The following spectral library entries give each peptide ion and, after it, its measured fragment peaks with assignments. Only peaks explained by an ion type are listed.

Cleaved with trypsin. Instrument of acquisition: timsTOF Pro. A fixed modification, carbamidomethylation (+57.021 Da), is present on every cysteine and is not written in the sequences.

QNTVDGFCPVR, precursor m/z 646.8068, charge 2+
274.187	7	y2
327.129	10	b3-NH3
371.240	18	y3
514.242	12	y4-NH3
531.271	21	y4
540.235	8	b5-H2O
637.795	37	p-H2O^2+
735.356	72	y6
850.384	100	y7
949.451	31	y8
1050.496	17	y9
1164.537	15	y10
Reliability: 99%

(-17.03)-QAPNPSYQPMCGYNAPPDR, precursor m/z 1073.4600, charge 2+
387.192	7	y3
476.213	23	internal-PSYQ
484.249	100	y4
491.217	4	b5
520.222	5	internal-YQPM
550.260	6	a6
555.286	6	y5
560.246	43	b6-H2O
578.253	28	b6
669.328	15	y6
723.304	55	b7-H2O
741.323	22	b7
851.366	3	b8-H2O
852.357	10	b8-NH3
869.382	22	b8
889.424	9	y8
1049.429	4	y9
1080.460	4	b10-NH3
1277.532	28	y11
1405.609	25	y12
1752.735	69	y15
1945.810	17	y17-H2O
1963.835	49	y17
Reliability: 99%